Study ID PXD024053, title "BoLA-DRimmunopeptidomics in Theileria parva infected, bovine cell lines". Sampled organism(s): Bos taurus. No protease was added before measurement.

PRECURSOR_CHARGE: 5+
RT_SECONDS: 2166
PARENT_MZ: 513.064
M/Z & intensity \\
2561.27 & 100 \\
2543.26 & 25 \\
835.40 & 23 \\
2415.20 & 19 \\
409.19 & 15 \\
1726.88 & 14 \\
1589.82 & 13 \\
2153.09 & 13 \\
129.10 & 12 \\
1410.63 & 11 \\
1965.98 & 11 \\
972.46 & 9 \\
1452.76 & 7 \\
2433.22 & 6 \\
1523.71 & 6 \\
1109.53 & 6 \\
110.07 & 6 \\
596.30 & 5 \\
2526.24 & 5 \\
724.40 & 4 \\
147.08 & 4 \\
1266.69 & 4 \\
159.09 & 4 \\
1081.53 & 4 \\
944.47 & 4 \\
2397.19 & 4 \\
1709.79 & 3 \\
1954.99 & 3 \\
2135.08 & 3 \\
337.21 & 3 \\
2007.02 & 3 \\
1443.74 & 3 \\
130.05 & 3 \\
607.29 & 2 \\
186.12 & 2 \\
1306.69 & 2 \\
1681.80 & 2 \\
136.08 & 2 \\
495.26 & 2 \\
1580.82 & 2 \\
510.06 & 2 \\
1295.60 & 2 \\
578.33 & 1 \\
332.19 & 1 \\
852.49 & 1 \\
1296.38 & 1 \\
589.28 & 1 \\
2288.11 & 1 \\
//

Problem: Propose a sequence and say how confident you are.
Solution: HRDPTLDHHWDLWKKTYGKQ - firm, 99%

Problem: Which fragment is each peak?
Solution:
110.07,imm(H)
130.05,y1-NH3
136.08,imm(Y)
147.08,y1
159.09,imm(W)
186.12,internal-GK
332.19,y3
409.19,b3
495.26,y4
589.28,b5-H2O
596.30,y5
607.29,b5
724.40,y6
835.40,b7
852.49,y7
944.47,a8
972.46,b8
1081.53,a9
1109.53,b9
1266.69,y10
1295.60,b10
1410.63,b11
1452.76,y11
1523.71,b12
1589.82,y12
1681.80,a13
1709.79,b13
1726.88,y13
1954.99,y15
1965.98,b15
2135.08,y17-H2O
2153.09,y17
2397.19,b19-H2O
2415.20,b19
2561.27,prec

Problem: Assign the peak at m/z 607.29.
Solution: m/z 607.29 is assigned as b5, that is, the first 5 residues (HRDPT), charge 1+.

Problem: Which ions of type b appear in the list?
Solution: b3, b5, b7, b8, b9, b10, b11, b12, b13, b15 and b19.